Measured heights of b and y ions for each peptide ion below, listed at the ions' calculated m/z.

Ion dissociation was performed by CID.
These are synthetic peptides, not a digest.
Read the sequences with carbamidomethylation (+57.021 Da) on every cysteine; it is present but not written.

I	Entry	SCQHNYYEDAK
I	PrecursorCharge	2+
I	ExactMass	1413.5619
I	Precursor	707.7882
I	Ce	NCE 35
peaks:
(218.150 252) "y2"
(248.070 174) "b2"
(314.119 19) "b5++"
(333.177 321) "y3"
(376.129 106) "b3"
(394.677 9) "y6++"
(451.698 9) "y7++"
(462.219 289) "y4"
(477.182 22) "b7++"
(513.187 345) "b4"
(520.228 163) "y8++"
(541.703 27) "b8++"
(584.257 208) "y9++"
(599.217 241) "b9++"
(625.283 533) "y5"
(627.230 423) "b5"
(634.735 123) "b10++"
(664.272 435) "y10++"
(788.346 476) "y6"
(790.294 420) "b6"
(902.389 762) "y7"
(953.357 322) "b7"
(1039.448 963) "y8"
(1082.400 490) "b8"
(1167.506 277) "y9"
(1197.427 999) "b9"
(1268.464 638) "b10"

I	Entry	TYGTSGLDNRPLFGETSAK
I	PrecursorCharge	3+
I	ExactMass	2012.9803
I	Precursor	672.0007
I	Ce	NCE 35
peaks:
(218.150 1) "y2"
(265.118 67) "b2"
(268.140 1) "y5++"
(305.182 2) "y3"
(322.140 12) "b3"
(370.185 2) "y7++"
(406.230 6) "y4"
(423.187 14) "b4"
(475.253 7) "y9++"
(510.219 8) "b5"
(535.272 1) "y5"
(553.304 6) "y10++"
(567.241 3) "b6"
(581.778 1) "b11++"
(592.294 8) "y6"
(610.325 100) "y11++"
(638.320 27) "b12++"
(711.854 4) "b13++"
(724.381 22) "y13++"
(739.362 10) "y7"
(740.365 4) "b14++"
(752.891 99) "y14++"
(795.352 14) "b8"
(796.407 144) "y15++"
(804.886 4) "b15++"
(846.931 71) "y16++"
(852.446 3) "y8"
(855.410 1) "b16++"
(875.442 999) "y17++"
(898.926 3) "b17++"
(909.395 1) "b9"
(934.445 3) "b18++"
(949.499 15) "y9"
(956.974 9) "y18++"
(1065.496 3) "b10"
(1105.600 1) "y10"
(1162.549 1) "b11"
(1219.643 2) "y11"
(1334.670 1) "y12"

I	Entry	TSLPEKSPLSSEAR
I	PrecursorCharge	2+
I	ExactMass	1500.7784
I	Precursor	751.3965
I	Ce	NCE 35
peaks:
(246.156 52) "y2"
(302.171 4) "b3"
(372.200 1) "b7++"
(375.199 7) "y3"
(380.203 4) "y7++"
(399.224 4) "b4"
(420.727 1) "b8++"
(423.719 3) "y8++"
(462.231 21) "y4"
(477.269 2) "b9++"
(487.767 43) "y9++"
(528.266 17) "b5"
(549.263 37) "y5"
(552.288 15) "y10++"
(564.301 2) "b11++"
(600.815 999) "y11++"
(628.822 2) "b12++"
(656.361 20) "b6"
(657.357 231) "y12++"
(662.347 15) "y6"
(664.341 6) "b13++"
(700.873 28) "y13++"
(743.393 64) "b7"
(759.400 401) "y7"
(840.446 2) "b8"
(846.432 556) "y8"
(953.530 10) "b9"
(974.527 173) "y9"
(1040.562 8) "b10"
(1103.569 52) "y10"
(1127.594 2) "b11"
(1200.622 278) "y11"
(1256.637 43) "b12"
(1313.706 5) "y12"
(1327.674 9) "b13"

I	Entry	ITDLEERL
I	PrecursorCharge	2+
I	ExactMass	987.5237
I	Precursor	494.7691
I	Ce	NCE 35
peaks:
(215.139 277) "b2"
(273.648 1) "y4++"
(288.203 50) "y2"
(330.166 156) "b3"
(330.190 156) "y5++"
(387.703 17) "y6++"
(417.246 226) "y3"
(429.222 274) "b7++"
(438.227 57) "y7++"
(443.250 118) "b4"
(546.288 391) "y4"
(572.293 75) "b5"
(659.372 190) "y5"
(701.335 21) "b6"
(774.399 999) "y6"
(857.436 76) "b7"
(875.447 217) "y7"

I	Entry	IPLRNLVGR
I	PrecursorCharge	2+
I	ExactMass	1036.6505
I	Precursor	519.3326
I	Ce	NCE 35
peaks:
(175.119 219) "y1"
(211.144 141) "b2"
(232.140 164) "y2"
(279.672 12) "y5++"
(297.690 40) "b5++"
(324.228 46) "b3"
(331.209 200) "y3"
(354.232 39) "b6++"
(357.722 212) "y6++"
(403.766 33) "b7++"
(414.264 130) "y7++"
(444.293 224) "y4"
(462.791 999) "y8++"
(480.329 305) "b4"
(558.336 667) "y5"
(594.372 192) "b5"
(707.456 222) "b6"
(714.437 81) "y6"
(806.525 475) "b7"
(827.521 32) "y7"
(863.546 591) "b8"
(924.574 28) "y8"

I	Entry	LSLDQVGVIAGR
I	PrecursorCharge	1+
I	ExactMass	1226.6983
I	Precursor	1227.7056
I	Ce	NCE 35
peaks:
(416.262 11) "y4"
(429.234 7) "b4"
(515.330 7) "y5"
(557.293 3) "b5"
(572.352 24) "y6"
(656.361 4) "b6"
(671.420 32) "y7"
(713.383 8) "b7"
(799.478 999) "y8"
(812.451 20) "b8"
(914.505 42) "y9"
(925.535 17) "b9"
(996.572 8) "b10"
(1027.589 24) "y10"
(1053.594 5) "b11"
(1114.621 16) "y11"

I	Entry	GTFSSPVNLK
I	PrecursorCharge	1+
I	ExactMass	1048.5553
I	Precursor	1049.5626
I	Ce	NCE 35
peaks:
(374.240 176) "y3"
(393.177 3) "b4"
(473.308 26) "y4"
(480.209 23) "b5"
(570.361 999) "y5"
(577.262 25) "b6"
(657.393 204) "y6"
(676.330 47) "b7"
(744.425 209) "y7"
(790.373 25) "b8"
(891.493 253) "y8"
(903.457 297) "b9"
(992.541 10) "y9"

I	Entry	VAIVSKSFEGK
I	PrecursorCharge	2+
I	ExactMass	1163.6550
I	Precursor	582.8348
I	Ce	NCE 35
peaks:
(171.113 34) "b2"
(204.134 120) "y2"
(284.142 226) "y5++"
(284.197 226) "b3"
(333.177 26) "y3"
(343.216 7) "b7++"
(383.265 64) "b4"
(391.706 39) "y7++"
(441.240 128) "y8++"
(470.297 36) "b5"
(480.245 57) "y4"
(481.271 28) "b9++"
(497.782 999) "y9++"
(533.301 366) "y10++"
(567.277 266) "y5"
(598.392 23) "b6"
(685.424 41) "b7"
(695.372 143) "y6"
(782.404 730) "y7"
(832.493 21) "b8"
(881.473 631) "y8"
(961.535 337) "b9"
(994.557 137) "y9"
(1018.557 64) "b10"
(1065.594 19) "y10"

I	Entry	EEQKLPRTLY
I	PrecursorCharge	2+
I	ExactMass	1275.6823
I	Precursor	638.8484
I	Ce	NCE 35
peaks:
(182.081 2) "y1"
(259.092 9) "b2"
(295.165 8) "y2"
(314.669 1) "b5++"
(325.187 3) "y5++"
(387.151 32) "b3"
(396.213 5) "y3"
(441.246 9) "b7++"
(445.777 19) "y7++"
(491.769 15) "b8++"
(509.806 151) "y8++"
(515.246 48) "b4"
(548.311 123) "b9++"
(552.314 38) "y4"
(574.327 43) "y9++"
(628.330 122) "b5"
(649.367 999) "y5"
(725.383 7) "b6"
(762.451 414) "y6"
(881.484 11) "b7"
(890.546 141) "y7"
(982.532 6) "b8"
(1018.604 22) "y8"
(1095.616 7) "b9"

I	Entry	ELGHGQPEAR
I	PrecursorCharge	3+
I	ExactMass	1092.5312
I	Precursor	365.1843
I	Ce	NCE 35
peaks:
(123.582 1) "y2++"
(175.119 15) "y1"
(219.111 1) "b4++"
(236.629 999) "y4++"
(243.134 8) "b2"
(246.156 92) "y2"
(300.155 2) "b3"
(311.651 12) "b6++"
(329.169 85) "y6++"
(360.177 4) "b7++"
(375.199 49) "y3"
(397.699 14) "y7++"
(424.698 6) "b8++"
(426.210 87) "y8++"
(437.214 8) "b4"
(460.217 5) "b9++"
(472.251 768) "y4"
(482.752 5) "y9++"
(494.236 39) "b5"
(600.310 1) "y5"
(622.294 2) "b6"
(657.331 2) "y6"

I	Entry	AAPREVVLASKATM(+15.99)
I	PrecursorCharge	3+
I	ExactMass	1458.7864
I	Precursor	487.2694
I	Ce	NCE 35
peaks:
(143.081 17) "b2"
(166.053 62) "y1"
(240.134 1) "b3"
(263.143 13) "b5++"
(267.101 41) "y2"
(277.136 17) "y5++"
(312.655 191) "y6++"
(312.677 191) "b6++"
(338.138 40) "y3"
(362.211 433) "b7++"
(369.197 519) "y7++"
(396.235 33) "b4"
(418.731 986) "y8++"
(418.753 986) "b8++"
(454.272 726) "b9++"
(466.233 236) "y4"
(468.265 16) "y9++"
(497.788 58) "b10++"
(525.278 15) "b5"
(532.786 2) "y10++"
(553.265 750) "y5"
(561.835 45) "b11++"
(597.354 69) "b12++"
(610.837 7) "y11++"
(624.302 999) "y6"
(624.346 999) "b6"
(647.878 264) "b13++"
(659.363 368) "y12++"
(723.415 549) "b7"
(737.386 385) "y7"
(836.455 123) "y8"
(836.499 123) "b8"
(907.536 12) "b9"
(935.523 1) "y9"
(994.568 8) "b10"

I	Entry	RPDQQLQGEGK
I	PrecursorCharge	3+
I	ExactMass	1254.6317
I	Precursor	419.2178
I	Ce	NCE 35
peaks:
(147.113 11) "y1"
(167.092 2) "y3++"
(185.098 5) "b3++"
(204.134 67) "y2"
(249.127 53) "b4++"
(254.161 258) "b2"
(259.632 88) "y5++"
(313.156 325) "b5++"
(316.174 150) "y6++"
(333.177 29) "y3"
(369.698 952) "b6++"
(380.203 70) "y7++"
(390.198 559) "y4"
(433.728 501) "b7++"
(444.233 22) "y8++"
(462.238 29) "b8++"
(497.247 120) "b4"
(501.746 221) "y9++"
(518.257 999) "y5"
(526.760 106) "b9++"
(550.273 2) "y10++"
(555.270 27) "b10++"
(625.305 341) "b5"
(631.341 247) "y6"
(738.389 47) "b6"
(759.400 46) "y7"
(866.448 1) "b7"
(887.458 1) "y8"
(923.469 1) "b8"

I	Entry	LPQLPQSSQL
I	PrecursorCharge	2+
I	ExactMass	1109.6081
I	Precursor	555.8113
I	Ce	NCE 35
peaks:
(211.144 62) "b2"
(260.160 115) "y2"
(339.203 110) "b3"
(347.193 89) "y3"
(434.225 255) "y4"
(452.287 999) "b4"
(549.340 60) "b5"
(562.283 11) "y5"
(659.336 819) "y6"
(677.398 279) "b6"
(764.430 185) "b7"
(772.420 62) "y7"
(851.462 243) "b8"
(900.479 6) "y8"
(979.521 330) "b9"
(997.531 10) "y9"